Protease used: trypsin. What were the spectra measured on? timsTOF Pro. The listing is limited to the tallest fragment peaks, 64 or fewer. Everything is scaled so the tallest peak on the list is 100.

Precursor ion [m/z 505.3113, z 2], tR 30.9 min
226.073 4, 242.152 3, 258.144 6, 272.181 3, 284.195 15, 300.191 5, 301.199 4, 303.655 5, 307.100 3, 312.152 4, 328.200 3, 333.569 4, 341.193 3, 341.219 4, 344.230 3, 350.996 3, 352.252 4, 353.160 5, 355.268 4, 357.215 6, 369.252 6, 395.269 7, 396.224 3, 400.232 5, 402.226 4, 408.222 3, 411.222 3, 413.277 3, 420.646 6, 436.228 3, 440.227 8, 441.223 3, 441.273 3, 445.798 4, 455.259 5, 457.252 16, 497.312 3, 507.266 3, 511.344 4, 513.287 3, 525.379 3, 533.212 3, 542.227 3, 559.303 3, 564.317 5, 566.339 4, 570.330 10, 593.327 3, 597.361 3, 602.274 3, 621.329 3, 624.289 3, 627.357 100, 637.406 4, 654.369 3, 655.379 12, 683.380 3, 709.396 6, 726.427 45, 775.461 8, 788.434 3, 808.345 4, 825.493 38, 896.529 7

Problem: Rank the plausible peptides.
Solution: LAVVGLGPGAR
Assignment confidence: 99%

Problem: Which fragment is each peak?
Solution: 400.232 y4, 457.252 y5, 570.330 y6, 627.357 y7, 726.427 y8, 825.493 y9, 896.529 y10, 284.195 b3, 440.227 y5-NH3, 709.396 y8-NH3, 369.252 int. VVGL
Probably mixed in: TVVLNQPIQ, 2+, precursor 506.30. Ions: 300.191 b3, 357.215 y3, 413.277 b4, 655.379 b6